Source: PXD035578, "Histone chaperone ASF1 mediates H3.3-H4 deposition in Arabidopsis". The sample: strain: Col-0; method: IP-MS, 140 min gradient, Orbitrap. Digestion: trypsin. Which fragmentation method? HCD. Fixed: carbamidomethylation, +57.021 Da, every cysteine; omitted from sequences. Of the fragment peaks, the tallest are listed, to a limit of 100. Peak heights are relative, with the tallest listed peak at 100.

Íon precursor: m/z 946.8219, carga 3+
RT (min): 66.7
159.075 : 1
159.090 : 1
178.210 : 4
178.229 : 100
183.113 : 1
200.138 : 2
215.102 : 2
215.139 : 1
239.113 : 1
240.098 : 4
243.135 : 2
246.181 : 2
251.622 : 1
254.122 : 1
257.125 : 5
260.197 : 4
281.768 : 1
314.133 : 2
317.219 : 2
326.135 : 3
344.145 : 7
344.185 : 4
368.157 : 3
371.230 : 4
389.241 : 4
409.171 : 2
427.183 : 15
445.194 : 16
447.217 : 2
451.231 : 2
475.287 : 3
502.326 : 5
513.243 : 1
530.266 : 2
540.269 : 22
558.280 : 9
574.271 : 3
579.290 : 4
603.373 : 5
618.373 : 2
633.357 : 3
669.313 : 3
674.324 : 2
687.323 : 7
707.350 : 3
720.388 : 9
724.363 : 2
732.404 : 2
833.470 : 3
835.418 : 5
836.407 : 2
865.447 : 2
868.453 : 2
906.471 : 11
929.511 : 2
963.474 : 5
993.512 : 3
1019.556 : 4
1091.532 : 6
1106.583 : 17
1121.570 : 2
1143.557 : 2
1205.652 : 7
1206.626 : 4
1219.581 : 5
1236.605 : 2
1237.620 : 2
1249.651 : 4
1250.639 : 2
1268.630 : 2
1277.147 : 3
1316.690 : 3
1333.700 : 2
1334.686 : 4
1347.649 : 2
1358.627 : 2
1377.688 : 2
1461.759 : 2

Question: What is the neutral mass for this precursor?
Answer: Applying (m/z − 1.00728) × 3 yields 2837.444 Da.

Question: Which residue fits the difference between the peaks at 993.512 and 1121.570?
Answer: gap=128.058; residue=glutamine (Q); residue mass=128.059

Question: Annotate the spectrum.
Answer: y2 +VK 246.181; y3 +A 317.219; y5 +SA 475.287; y7 +SA 633.357; y8 +S 720.388; y9 +W 906.471; y10 +L 1019.556; y11 +S 1106.583; y12 +V 1205.652; y13 +Q 1333.700; y14 +Q 1461.759; b2 +SA 159.075; b8 865.447; b9 +Q 993.512; b10 +Q 1121.570; b12 +QQ 1377.688; y4-NH3 371.230; y13-NH3 1316.690; internal PPQQ 451.231; internal QQQQ 513.243; internal PPQQQ 579.290; internal PPQQQQ 707.350; imm. W 159.090

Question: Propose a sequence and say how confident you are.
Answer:
- SAKPPQQQQQQQQQVSLWSSASAAVK, probability 99%

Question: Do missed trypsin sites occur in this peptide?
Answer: It has none.